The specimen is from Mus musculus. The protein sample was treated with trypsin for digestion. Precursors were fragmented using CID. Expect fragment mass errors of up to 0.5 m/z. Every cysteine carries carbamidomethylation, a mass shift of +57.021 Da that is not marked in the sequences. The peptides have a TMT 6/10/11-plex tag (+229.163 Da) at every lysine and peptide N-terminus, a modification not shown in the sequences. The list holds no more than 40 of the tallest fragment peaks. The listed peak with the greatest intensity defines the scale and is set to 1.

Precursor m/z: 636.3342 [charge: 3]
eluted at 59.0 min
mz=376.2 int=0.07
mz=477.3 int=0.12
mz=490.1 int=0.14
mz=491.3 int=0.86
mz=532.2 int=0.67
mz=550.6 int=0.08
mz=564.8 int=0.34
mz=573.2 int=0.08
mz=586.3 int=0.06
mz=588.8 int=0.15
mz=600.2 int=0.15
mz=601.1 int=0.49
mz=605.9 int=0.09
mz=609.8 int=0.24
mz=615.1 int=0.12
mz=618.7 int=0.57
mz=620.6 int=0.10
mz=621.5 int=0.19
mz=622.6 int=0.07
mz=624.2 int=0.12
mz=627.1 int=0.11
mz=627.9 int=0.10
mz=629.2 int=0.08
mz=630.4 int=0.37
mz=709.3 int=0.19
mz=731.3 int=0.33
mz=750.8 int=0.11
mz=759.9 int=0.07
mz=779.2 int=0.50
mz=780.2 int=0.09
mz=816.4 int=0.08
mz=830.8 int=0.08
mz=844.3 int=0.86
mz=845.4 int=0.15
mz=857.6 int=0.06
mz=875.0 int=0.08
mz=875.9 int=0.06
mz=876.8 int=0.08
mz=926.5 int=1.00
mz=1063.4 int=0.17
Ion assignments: 490.1 (y4), 779.2 (y6 +CE), 926.5 (y7 +F), 1063.4 (y8 +H), 532.2 (y8++), 588.8 (y9++ +L), 624.2 (y10++ +A), 573.2 (b3 +ETI), 731.3 (b5 +SA), 844.3 (b6 +L), 491.3 (b7++ +H), 564.8 (b8++ +F), 709.3 (b10++ +CE), 759.9 (b11++ +T), 615.1 (y10-H2O++), 750.8 (b11-H2O++), 630.4 (precursor-H2O+++), 780.2 (y6 iso1), 845.4 (b6 iso1)
Match: ETISALHFCETLTR
Confidence in the match: 99%
Alternatives: none in contention
Modifications: only the fixed ones; Chemical formula: C80[13C]4H136N21[15N]O26S; Calculated monoisotopic mass: 1905.9821 Da; Explained intensity: 68%; Bonds covered: 8 of 13; From protein: Syntaxin-binding protein 5 (Stxbp5, Q8K400); Location: 793-806